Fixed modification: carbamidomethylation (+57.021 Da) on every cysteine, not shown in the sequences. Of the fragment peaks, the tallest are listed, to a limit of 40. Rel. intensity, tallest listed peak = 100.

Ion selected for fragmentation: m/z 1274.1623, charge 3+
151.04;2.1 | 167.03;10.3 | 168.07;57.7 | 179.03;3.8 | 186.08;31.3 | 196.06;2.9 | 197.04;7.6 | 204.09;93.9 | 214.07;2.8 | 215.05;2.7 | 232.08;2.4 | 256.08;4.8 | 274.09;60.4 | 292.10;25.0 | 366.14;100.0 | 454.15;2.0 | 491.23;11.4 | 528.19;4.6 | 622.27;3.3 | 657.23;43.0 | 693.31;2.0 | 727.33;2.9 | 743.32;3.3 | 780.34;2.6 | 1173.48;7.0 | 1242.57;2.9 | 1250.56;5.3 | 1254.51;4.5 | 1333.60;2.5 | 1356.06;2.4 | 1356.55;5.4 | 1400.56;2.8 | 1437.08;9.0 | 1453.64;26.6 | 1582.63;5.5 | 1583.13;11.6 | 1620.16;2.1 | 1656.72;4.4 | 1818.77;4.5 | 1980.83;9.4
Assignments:
- y(4), 491.23
- y(5), 622.27
- y(6), 693.31
- y(7), 780.34
- b(7)-NH3, 743.32
- HexNAc-2H2O oxonium, 168.07
- HexNAc-H2O oxonium, 186.08
- HexNAc oxonium, 204.09
- NeuAc-H2O oxonium, 274.09
- NeuAc oxonium, 292.10
- HexHexNAc oxonium, 366.14
- Hex2HexNAc oxonium, 528.19
- HexHexNAcNeuAc oxonium, 657.23
- Y1^2+, 727.33
- Y0, 1250.56
- Y1, 1453.64
- Y2, 1656.72
- Y3, 1818.77
- Y4, 1980.83
Sequences that fit:
1. LGN[Glycan:HexNAc5Hex6NeuAc2]WSAMPSCK, probable, 90%
Molecular formula: C151H242N22O87S2
Monoisotopic mass: 3819.4630 Da
Mass error: +0.5 ppm
Bonds covered: 4 of 10
Residues whose order the peaks leave open: L1-W4, P8-K11

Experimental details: Recorded for this sample: material: plasma. The digest was prepared with trypsin. How were the ions fragmented? By HCD.